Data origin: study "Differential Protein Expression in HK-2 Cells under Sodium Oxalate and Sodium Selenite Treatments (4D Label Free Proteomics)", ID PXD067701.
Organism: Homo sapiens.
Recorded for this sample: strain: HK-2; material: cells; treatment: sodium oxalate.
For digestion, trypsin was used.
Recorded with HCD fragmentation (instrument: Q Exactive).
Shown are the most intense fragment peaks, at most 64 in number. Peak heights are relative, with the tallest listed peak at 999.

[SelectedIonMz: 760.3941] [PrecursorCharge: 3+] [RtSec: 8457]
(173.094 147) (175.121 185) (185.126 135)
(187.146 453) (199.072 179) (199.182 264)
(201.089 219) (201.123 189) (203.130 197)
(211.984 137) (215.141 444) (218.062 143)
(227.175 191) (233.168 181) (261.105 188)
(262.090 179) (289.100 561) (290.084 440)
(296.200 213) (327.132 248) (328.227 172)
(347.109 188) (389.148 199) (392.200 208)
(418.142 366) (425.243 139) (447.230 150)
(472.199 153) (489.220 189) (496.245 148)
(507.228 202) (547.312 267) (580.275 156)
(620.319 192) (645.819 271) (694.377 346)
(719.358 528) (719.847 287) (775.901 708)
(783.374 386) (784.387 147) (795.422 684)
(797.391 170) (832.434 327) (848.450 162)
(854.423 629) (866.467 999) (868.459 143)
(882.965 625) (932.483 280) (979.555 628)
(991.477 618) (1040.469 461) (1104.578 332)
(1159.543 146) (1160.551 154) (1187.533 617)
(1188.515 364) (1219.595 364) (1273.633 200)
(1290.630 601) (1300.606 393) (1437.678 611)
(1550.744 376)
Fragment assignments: a2 = 173.094, y1 = 175.121, b2 = 201.089, b5-H2O = 472.199, y4 = 547.312, y5 = 694.377, b15-H2O++ = 784.387, y6 = 795.422, y7-H2O = 848.450, y7 = 866.467, y8 = 979.555, b10 = 1040.469, y19++ = 1104.578, b11 = 1187.533, b12 = 1300.606
First choice: AEAMSGHIDQFLIATFMQLR
Estimated confidence: 0.90
Modified residues: none
Calculated mass: 2278.1238 Da
Mass error: +16.1 ppm
Share of listed intensity explained: 28%
Backbone bonds with an ion: 10 of 19
Protein match: Cytoskeleton-associated protein 5 (CKAP5, Q14008)
Location: 1574-1593
Observed mass: 2278.160 Da
Likely also present: AGC[+57.0215]EVTILFADLHAYLDNMK, charge 3, m/z 761.05; its peaks: b3 = 289.100, y3 = 392.200, b4 = 418.142, y4 = 507.228, y5 = 620.319, y7 = 854.423, y8 = 991.477, y10 = 1219.595, y11 = 1290.630